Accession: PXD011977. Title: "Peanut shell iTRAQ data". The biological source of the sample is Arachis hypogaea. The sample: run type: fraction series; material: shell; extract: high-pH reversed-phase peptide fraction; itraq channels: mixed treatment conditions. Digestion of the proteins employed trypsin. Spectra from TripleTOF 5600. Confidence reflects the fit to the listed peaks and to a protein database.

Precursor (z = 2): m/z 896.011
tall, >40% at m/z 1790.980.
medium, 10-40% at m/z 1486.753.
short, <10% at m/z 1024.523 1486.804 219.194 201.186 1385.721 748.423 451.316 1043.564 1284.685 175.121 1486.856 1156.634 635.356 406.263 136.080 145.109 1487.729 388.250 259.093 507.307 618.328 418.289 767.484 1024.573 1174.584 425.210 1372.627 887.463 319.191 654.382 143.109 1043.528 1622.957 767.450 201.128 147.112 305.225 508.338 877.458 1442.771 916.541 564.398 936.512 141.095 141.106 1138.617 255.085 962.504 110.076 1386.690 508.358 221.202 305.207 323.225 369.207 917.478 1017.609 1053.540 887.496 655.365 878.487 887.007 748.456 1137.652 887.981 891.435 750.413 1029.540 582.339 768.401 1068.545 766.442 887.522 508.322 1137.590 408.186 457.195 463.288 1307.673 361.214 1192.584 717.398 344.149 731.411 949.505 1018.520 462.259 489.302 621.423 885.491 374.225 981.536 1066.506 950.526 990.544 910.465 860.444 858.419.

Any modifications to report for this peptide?
Yes; an iTRAQ 8-plex tag on the N-terminus.

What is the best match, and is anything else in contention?
(+304.21)-TTFLFELPLYSR, 0.99

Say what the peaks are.
175.12 = y1+, 425.21 = y3+, 635.36 = y5+, 748.42 = y6+, 877.46 = y7+, 1024.52 = y8+, 1137.65 = y9+, 1284.69 = y10+, 1385.72 = y11+, 406.26 = b1+, 507.31 = b2+, 654.38 = b3+, 767.45 = b4+, 1043.56 = b6+, 1156.63 = b7+, 408.19 = y3-NH3+, 618.33 = y5-NH3+, 731.41 = y6-NH3+, 860.44 = y7-NH3+, 489.30 = b2-H2O+, 1138.62 = b7-H2O+, 887.01 = precursor-H2O++, 887.50 = precursor-NH3++, 1790.98 = precursor+

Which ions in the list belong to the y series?
y1, y3, y5, y6, y7, y8, y9, y10 and y11.

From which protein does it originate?
Uncharacterized protein (Ahy_A03g010743, A0A445DNC9), residues 310 to 321.

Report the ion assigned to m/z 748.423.
The ion y6+ gives the peak at m/z 748.423; it corresponds to the last 6 residues (LPLYSR), charge 1+.